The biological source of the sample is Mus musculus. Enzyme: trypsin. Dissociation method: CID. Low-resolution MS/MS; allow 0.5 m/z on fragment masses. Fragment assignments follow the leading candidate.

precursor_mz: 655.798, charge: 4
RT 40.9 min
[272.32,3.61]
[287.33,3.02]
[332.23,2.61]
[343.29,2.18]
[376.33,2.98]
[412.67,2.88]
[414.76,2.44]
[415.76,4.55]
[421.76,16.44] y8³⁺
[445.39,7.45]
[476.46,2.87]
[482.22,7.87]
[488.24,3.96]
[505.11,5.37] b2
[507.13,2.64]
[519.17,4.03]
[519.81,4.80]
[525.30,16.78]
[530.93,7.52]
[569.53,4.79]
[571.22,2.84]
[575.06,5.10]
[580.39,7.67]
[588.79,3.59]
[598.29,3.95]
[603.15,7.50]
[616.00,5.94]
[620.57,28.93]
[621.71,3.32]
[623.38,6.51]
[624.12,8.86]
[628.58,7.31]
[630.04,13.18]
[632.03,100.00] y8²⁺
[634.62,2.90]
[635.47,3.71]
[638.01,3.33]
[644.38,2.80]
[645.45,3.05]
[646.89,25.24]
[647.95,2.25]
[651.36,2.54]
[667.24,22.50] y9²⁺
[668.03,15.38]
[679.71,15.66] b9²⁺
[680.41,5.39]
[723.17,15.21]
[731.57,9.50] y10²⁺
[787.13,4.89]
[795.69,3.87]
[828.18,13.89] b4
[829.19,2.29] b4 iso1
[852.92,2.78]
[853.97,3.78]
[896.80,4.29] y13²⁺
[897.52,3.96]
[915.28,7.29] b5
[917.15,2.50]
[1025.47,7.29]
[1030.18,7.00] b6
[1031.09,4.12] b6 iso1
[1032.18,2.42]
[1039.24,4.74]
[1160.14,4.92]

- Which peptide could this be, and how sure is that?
  [+229.1629]-C[+57.0215]DYC[+57.0215]SDEQAPQHLC[+57.0215]NHK[+229.1629], 99%

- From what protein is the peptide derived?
  Isoform 2 of Myomegalin (Pde4dip, Q80YT7-2), residues 271 to 287; number of other genes with the same peptide: 1.

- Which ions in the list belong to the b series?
  b2, b4, b5, b6 and b9.